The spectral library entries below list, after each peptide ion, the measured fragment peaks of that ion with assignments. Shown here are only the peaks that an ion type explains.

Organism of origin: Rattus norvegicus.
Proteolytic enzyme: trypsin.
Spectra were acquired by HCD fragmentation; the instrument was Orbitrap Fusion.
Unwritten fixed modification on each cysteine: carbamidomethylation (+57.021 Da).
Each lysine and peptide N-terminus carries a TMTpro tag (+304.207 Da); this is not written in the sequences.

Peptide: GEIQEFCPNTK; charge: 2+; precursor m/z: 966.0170
120.081 → 13 = F immonium; 305.214 → 49 = whole tag; 362.236 → 23 = b1; 451.320 → 87 = y1; 463.284 → 15 = a2
491.278 → 64 = b2; 552.367 → 37 = y2; 576.367 → 19 = a3; 604.362 → 40 = b3; 732.421 → 45 = b4
745.453 → 15 = y4-H2O; 763.463 → 100 = y4; 833.467 → 10 = a5; 861.463 → 45 = b5; 923.492 → 22 = y5
957.006 → 12 = precursor-H2O^2+; 980.537 → 15 = a6; 1008.531 → 35 = b6; 1070.558 → 19 = y6; 1140.566 → 19 = a7
1168.560 → 24 = b7; 1199.605 → 13 = y7
Reliability: 0.99